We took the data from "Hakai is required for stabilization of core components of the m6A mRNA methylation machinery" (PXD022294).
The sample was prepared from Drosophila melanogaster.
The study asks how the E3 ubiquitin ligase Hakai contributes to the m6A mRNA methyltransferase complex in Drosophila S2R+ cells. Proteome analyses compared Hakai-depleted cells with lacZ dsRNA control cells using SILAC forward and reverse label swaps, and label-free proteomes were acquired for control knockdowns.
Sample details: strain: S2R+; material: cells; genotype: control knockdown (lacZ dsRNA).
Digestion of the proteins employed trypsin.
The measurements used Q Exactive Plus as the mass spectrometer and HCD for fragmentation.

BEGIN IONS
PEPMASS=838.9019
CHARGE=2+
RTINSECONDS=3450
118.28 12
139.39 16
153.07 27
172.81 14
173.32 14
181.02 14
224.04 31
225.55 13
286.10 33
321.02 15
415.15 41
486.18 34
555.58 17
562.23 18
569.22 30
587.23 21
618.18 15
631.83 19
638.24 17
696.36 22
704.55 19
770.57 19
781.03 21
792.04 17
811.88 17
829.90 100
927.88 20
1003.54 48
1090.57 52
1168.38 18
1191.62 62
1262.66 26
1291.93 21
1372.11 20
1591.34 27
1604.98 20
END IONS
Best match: (ac)-AGDEATSGEAASVDKVK (35%) / something unlisted (65%)
Precursor neutral mass: 1675.789 Da
What each peak is: b2-18 at 153.07; b3 at 286.10; b4 at 415.15; b5 at 486.18; b6-18 at 569.22; b6 at 587.23; y13^2+ at 631.83; y14^2+ at 696.36; precursor-18^2+ at 829.90; y10 at 1003.54; y11 at 1090.57; y12 at 1191.62; y13 at 1262.66